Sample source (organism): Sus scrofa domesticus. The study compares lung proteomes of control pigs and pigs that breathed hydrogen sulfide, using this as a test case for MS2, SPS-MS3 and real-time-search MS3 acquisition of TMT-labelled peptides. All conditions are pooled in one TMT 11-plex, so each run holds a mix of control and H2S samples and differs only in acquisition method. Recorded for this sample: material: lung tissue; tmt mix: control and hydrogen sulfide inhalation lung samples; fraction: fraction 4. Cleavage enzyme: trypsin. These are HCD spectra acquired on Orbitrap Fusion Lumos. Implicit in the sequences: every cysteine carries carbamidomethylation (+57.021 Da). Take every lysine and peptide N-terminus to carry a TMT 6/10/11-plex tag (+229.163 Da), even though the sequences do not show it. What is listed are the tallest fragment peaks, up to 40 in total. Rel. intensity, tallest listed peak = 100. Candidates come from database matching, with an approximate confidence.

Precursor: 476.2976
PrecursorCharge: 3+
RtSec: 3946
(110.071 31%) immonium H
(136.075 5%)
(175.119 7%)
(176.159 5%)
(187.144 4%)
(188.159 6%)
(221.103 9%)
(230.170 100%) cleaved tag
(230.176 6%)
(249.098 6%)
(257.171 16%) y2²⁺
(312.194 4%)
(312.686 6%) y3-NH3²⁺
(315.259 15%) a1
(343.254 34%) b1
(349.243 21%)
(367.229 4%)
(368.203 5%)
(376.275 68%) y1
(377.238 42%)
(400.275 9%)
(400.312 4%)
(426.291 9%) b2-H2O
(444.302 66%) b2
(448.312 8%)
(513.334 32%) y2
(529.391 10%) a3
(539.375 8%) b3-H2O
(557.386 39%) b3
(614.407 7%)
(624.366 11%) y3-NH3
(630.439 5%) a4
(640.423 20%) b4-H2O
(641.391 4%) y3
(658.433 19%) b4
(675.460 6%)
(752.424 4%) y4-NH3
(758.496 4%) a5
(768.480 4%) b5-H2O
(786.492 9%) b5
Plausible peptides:
1. ITLTQQHK | 99%
PTMs: only the fixed ones; Error: +0.0 ppm; Share of listed intensity explained: 77%; Cleavages seen: 7 of 7; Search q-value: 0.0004; Neutral mass: 1425.871 Da